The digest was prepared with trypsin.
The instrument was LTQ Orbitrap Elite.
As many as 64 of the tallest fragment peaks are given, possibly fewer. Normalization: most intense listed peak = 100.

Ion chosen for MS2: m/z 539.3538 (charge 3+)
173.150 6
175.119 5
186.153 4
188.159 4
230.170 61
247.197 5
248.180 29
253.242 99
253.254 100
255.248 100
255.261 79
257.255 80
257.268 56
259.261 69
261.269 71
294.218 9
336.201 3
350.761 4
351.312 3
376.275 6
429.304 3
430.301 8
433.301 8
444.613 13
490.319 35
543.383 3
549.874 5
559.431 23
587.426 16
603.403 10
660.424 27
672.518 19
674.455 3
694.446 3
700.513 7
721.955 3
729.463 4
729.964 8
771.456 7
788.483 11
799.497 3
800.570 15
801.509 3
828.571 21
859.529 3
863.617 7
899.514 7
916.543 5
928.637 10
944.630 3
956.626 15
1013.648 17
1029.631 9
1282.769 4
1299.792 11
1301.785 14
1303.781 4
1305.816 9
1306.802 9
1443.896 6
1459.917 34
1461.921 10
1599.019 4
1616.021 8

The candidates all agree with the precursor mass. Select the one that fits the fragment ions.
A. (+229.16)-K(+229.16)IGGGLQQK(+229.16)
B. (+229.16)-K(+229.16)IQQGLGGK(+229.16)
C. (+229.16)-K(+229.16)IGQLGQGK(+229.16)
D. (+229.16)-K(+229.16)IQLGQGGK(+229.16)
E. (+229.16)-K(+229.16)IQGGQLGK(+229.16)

(+229.16)-K(+229.16)IQQGLGGK(+229.16), listed as B. The matched b and y ions number 8 for A, 15 for B, 9 for C, 11 for D and 10 for E.

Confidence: very likely, 90%
Fragment ions: {"230.170": "intact tag", "490.319": "y3", "660.424": "y5", "559.431": "a1", "828.571": "b3", "672.518": "a2", "1013.648": "b5", "587.426": "b1", "800.570": "a3", "956.626": "b4", "788.483": "y6", "603.403": "y4", "928.637": "a4", "294.218": "b1++", "1029.631": "y8", "433.301": "y2", "700.513": "b2", "771.456": "y6-NH3", "899.514": "y7-NH3", "376.275": "y1", "916.543": "y7", "350.761": "b2++"}